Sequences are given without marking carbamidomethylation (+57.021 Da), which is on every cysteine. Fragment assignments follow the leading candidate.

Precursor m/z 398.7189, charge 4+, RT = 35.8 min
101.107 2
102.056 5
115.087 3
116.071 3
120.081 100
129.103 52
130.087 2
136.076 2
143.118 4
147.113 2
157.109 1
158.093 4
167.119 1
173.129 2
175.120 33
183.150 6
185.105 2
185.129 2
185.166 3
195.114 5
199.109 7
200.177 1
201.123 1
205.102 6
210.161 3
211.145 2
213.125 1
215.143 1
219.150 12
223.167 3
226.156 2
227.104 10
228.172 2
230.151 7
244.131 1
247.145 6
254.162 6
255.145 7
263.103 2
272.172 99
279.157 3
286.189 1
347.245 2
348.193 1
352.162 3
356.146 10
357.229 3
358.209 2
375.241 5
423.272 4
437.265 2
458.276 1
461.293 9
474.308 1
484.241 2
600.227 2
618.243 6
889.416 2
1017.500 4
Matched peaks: [(175.120, "y1"), (272.172, "y2"), (889.416, "y7"), (1017.500, "y8"), (228.172, "b2"), (375.241, "b3"), (474.308, "b4"), (157.109, "y1-H2O"), (158.093, "y1-NH3"), (254.162, "y2-H2O"), (255.145, "y2-NH3"), (210.161, "b2-H2O"), (211.145, "b2-NH3"), (357.229, "b3-H2O"), (101.107, "a1"), (200.177, "a2"), (347.245, "a3"), (173.129, "int. VT-CO"), (199.109, "int. PE-CO"), (201.123, "int. VT"), (219.150, "int. VF-CO"), (226.156, "int. KP"), (227.104, "int. PE"), (230.151, "int. TK"), (247.145, "int. VF"), (263.103, "int. FD"), (348.193, "int. FVT"), (356.146, "int. PEE"), (484.241, "int. KPEE"), (618.243, "int. PEEFD"), (102.056, "immonium E"), (120.081, "immonium F")]
Rank 1: KVFVTKPEEFDPR
Certainty: very high, 99%
Alternative assignments: none found
Modified residues: none | Calculated mass: 1590.8406 Da | Matched intensity: 73% | Bond coverage: 7 of 12 | Protein match: Class II fructose-1,6-bisphosphate aldolase (fba, A0A0B7GVL6) | Position in protein: 292-304 | Order taken from the database: K1-V2, P7-D11

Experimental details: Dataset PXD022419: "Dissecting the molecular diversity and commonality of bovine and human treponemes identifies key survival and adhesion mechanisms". Sample details: material: cell pellet. Digested with trypsin. The instrument in this experiment was Q Exactive.